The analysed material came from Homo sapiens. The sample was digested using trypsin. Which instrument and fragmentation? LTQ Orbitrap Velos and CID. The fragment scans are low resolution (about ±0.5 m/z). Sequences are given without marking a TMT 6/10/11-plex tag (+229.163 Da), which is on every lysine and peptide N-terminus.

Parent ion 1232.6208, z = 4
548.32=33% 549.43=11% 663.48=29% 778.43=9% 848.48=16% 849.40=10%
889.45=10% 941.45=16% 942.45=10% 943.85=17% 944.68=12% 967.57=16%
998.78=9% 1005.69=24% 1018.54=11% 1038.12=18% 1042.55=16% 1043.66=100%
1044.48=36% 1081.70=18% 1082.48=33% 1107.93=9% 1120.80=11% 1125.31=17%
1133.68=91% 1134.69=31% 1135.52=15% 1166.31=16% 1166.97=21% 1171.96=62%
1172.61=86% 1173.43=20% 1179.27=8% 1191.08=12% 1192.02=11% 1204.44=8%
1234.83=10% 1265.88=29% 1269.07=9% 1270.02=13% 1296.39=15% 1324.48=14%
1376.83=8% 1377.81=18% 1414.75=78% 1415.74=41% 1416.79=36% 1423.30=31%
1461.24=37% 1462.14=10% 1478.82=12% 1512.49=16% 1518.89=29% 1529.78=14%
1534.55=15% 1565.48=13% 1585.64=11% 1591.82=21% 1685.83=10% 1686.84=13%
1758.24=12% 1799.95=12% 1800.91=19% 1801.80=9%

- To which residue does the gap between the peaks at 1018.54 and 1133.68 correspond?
  Gap of 115.14 observed, consistent with residue mass 115.03 for aspartate (D).

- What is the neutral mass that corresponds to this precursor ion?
  The value is 4926.454 Da, the product of (m/z − 1.00728) and 4.

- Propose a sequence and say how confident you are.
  {"GETTTEAVDAATAEKVFKQYANDNGVDGEWTYDDATK": "99%"}

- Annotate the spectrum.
  548.32  y3+
663.48  y4+
778.43  y5+
941.45  y6+
1042.55  y7+
1414.75  y10+
1529.78  y11+
1685.83  y13+
1799.95  y14+
1265.88  y28+++
848.48  b6+
1018.54  b8+
1133.68  b9+
1376.83  b12+
889.45  b19+++
943.85  b20+++
1043.66  b23+++
1171.96  b27+++
1296.39  b30+++
1324.48  b19-H2O++
967.57  b15++ or b21+++
549.43  y3+ iso1
849.40  b6+ iso1
942.45  y6+ iso1
1134.69  b9+ iso1
1415.74  y10+ iso1

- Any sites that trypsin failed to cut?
  2, on the C-terminal side of K15 and K18.

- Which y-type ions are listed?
  y3, y4, y5, y6, y7, y10, y11, y13, y14 and y28.

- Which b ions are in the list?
  b6, b8, b9, b12, b19, b20, b23, b27 and b30.

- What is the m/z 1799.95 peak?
  The signal at m/z 1799.95 corresponds to y14+, namely the last 14 residues (NGVDGEWTYDDATK), charge 1+.